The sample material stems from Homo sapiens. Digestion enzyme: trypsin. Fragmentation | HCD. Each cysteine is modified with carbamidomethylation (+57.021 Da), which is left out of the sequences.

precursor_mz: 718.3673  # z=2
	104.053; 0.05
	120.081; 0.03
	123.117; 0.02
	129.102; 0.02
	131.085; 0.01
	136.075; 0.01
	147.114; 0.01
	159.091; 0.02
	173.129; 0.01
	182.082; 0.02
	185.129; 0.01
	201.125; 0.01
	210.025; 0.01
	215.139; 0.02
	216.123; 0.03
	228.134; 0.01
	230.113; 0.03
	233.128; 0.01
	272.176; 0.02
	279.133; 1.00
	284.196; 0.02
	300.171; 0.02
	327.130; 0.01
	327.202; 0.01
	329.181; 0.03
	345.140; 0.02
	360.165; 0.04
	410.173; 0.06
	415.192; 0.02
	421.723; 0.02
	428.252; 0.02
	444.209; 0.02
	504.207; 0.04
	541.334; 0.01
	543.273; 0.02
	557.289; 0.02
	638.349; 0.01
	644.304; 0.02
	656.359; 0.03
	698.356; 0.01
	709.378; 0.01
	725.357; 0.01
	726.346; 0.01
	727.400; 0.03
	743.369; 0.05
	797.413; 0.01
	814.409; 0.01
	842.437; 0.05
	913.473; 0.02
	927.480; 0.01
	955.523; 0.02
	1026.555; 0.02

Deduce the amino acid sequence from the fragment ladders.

Precursor: m/z 718.3673; charge: 2+; neutral mass: 1434.720 Da.

Here is the y series, read from the C-terminus and starting from water plus a proton (19.018):
y1 182.082: +163.064 = Y
y2 279.133: +97.051 = P
y3 410.173: +131.040 = M
MH+ exceeds the last y ion by 1025.55, corresponding to an unresolved gap

b series, read from the N-terminus, beginning at a proton (1.007):
b2 300.171: +299.164 = a mass that would fit L/I + W
b3 415.192: +115.021 = D
b5 644.304: +229.112 = a mass that would fit Q + T
b6 743.369: +99.065 = V
b7 842.437: +99.068 = V
b8 955.523: +113.086 = L/I
b9 1026.555: +71.032 = A
The whole peptide (MH+ - H2O) lies 391.16 above the last b ion, matching an unresolved gap

These singly charged ions give only part of the sequence: [299.164]D[229.112]VVLAMPY. L = Leu or Ile.

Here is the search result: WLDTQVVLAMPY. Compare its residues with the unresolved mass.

Gap 299.164 -> WL (299.163)
Gap 229.112 -> TQ (229.106)
Its calculated mass is 1434.722 Da, and the precursor gives 1434.720.

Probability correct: 0.99
Assigned peaks:
* 104.05 = Imm-M
* 136.08 = Imm-Y
* 159.09 = Imm-W
* 182.08 = y1
* 185.13 = int. LA
* 228.13 = int. QV
* 230.11 = int. TQ
* 272.18 = a2
* 279.13 = y2
* 284.20 = int. VLA
* 300.17 = b2
* 327.13 = int. DTQ-H2O
* 327.20 = int. QVV
* 329.18 = int. TQV
* 345.14 = int. DTQ
* 410.17 = y3
* 415.19 = b3
* 428.25 = int. TQVV
* 444.21 = int. DTQV
* 644.30 = b5
* 725.36 = b6-H2O
* 726.35 = b6-NH3
* 743.37 = b6
* 842.44 = b7
* 955.52 = b8
* 1026.56 = b9